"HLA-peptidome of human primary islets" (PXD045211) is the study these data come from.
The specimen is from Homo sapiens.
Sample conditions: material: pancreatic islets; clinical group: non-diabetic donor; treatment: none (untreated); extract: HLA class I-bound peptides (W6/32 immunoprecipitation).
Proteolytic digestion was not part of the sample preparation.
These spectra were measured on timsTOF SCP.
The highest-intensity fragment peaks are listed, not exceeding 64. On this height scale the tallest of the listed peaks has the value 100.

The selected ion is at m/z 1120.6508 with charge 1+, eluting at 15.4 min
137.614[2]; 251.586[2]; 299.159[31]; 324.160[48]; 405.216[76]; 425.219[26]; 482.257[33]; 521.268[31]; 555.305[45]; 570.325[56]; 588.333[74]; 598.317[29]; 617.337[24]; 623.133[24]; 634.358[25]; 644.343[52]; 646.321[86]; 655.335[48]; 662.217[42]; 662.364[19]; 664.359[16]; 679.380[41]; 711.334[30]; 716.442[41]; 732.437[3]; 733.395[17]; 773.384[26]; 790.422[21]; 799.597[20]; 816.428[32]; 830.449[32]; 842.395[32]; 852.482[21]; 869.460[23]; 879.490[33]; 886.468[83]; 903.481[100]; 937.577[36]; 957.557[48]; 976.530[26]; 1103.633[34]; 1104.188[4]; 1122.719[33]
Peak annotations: [(588.33, "y5"), (716.44, "y6 +K"), (879.49, "y7 +Y"), (405.22, "b3 +QLY"), (662.36, "b5 +KE"), (790.42, "b6 +Q"), (903.48, "b7 +L"), (570.33, "y5-18"), (644.34, "b5-18"), (773.38, "b6-17"), (886.47, "b7-17"), (634.36, "a5"), (1103.63, "parent-17")]
Candidates:
1. QLYKEQLAK (confidence 99%)
PTMs: none; Calculated monoisotopic mass: 1119.6288 Da; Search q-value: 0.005; Protein match: Myosin-9 (MYH9, P35579); Residues: 648-656; Taxon: Homo sapiens; Precursor neutral mass: 1119.644 Da; Order not fixed by the main ion series: Q1-L2, A8-K9